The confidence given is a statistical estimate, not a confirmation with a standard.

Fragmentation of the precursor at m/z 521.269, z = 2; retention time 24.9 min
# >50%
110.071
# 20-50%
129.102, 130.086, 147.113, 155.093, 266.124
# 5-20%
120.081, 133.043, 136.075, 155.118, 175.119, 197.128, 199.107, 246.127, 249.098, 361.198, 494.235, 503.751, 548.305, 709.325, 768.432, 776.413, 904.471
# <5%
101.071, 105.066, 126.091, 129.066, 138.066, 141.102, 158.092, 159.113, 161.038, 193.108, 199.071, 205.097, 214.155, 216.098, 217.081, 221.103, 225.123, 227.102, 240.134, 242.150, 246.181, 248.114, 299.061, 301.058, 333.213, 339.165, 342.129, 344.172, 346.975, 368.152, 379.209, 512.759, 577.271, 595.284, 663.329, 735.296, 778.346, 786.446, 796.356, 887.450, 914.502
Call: HQLDTNSVK, 0.99
Modified residues: none
Calculated monoisotopic mass: 1040.5251 Da
Intensity explained: 63%
Bonds covered: 8 of 8
Protein: BMA-PCP-5 (bma-pcp-5, A0A0K0JST5)
Protein positions: 480-488
Interpreted peaks:
101.071 imm(Q)
110.071 imm(H)
129.102 y1-H2O+
130.086 y1-NH3+
147.113 y1+
199.071 int DT-H2O
214.155 int QL-CO
216.098 int TN
217.081 int DT
242.150 int QL
246.181 y2+
248.114 b2-H2O+
249.098 b2-NH3+
266.124 b2+
333.213 y3+
361.198 b3-H2O+
379.209 b3+
494.235 b4+
512.759 parent-NH3++
548.305 y5+
577.271 b5-H2O+
595.284 b5+
663.329 y6+
709.325 b6+
776.413 y7+
778.346 b7-H2O+
796.356 b7+
887.450 y8-NH3+
904.471 y8+

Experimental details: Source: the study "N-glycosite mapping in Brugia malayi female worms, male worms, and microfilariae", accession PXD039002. The sample was taken from Brugia malayi. Recorded for this sample: material: microfilariae; time: microfilariae; treatment: PNGase F deglycosylation in 18O water; extract: total tryptic peptides (no enrichment). The proteins were cleaved with trypsin. Measured on Q Exactive (HCD).